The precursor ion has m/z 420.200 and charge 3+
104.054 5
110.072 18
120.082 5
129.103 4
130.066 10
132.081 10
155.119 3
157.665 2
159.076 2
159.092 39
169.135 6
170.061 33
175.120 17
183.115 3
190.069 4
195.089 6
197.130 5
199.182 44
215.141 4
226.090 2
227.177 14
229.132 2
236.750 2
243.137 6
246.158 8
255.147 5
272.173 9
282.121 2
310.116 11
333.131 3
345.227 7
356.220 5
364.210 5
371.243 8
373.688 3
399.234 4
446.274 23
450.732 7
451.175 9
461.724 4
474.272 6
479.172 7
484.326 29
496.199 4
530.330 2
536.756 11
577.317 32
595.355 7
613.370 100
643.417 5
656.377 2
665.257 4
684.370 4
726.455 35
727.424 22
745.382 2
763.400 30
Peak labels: 104.054 = imm M; 110.072 = imm H; 159.092 = imm W; 175.120 = y1; 229.132 = y2-NH3; 246.158 = y2; 310.116 = int DGH; 345.227 = y3; 373.688 = y6-NH3++; 446.274 = y4; 450.732 = y7++; 496.199 = b4; 536.756 = y9++; 577.317 = y5; 745.382 = y6-H2O; 763.400 = y6
Hits: {"WDGHWMTVAR": "99%"}
Matched intensity: 33%; Backbone bonds with an ion: 8 of 9; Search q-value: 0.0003; Protein: Initiator Rep protein WH1 domain-containing protein (C3Y92_20640, A0A4P6HQV0); Location: 263-272; Observed mass: 1257.578 Da

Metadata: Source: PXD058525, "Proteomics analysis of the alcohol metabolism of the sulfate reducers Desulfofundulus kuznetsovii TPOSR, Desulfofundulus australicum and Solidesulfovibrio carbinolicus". Mid-exponential cells pelleted, sonicated, reduced (DTT), urea-denatured, acrylamide-alkylated, protein aggregation capture on magnetic beads, on-bead trypsin digestion, C8 cleanup; label-free nLC-MS/MS on Orbitrap Exploris 480. Proteolysis was carried out with trypsin. Peptides were fragmented with HCD and the spectra were recorded on Orbitrap Exploris 480.